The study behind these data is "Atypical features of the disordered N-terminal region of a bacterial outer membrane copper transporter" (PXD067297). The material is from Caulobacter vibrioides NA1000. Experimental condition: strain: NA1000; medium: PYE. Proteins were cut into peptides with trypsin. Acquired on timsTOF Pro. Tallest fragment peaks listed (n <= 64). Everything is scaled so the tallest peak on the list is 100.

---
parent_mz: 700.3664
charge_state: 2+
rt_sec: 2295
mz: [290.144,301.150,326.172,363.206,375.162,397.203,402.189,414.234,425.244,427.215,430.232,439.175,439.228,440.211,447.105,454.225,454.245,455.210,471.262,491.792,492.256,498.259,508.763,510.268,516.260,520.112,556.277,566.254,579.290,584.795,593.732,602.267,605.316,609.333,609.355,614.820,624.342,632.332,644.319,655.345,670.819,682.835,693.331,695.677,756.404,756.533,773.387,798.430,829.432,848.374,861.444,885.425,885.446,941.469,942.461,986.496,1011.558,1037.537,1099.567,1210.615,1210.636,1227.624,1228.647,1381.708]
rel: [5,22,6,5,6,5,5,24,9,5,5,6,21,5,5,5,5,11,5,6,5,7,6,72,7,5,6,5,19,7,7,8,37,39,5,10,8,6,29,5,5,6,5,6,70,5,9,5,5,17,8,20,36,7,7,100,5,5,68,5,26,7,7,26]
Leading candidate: TAQLTEFVAYTR (almost certain)
Chemical formula: C63H98N16O20
Monoisotopic mass: 1398.7143 Da
Precursor mass error: +2.8 ppm
Share of listed intensity explained: 60%
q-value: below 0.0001
Source protein: Polar localization protein TipN (tipN, A0A0H3C899)
Observed mass: 1398.718 Da
Order not shown by the fragments: T1-A2, Y10-R12
Annotated peaks: 301.150 = b3, 397.203 = b4-NH3, 414.234 = b4, 439.228 = y3, 492.256 = y4-H2O, 498.259 = b5-NH3, 510.268 = y4, 605.316 = y10-H2O++, 609.333 = y5, 644.319 = b6, 756.404 = y6, 773.387 = b7-H2O, 885.446 = y7, 986.496 = y8, 1099.567 = y9, 1210.615 = y10-NH3, 1227.624 = y10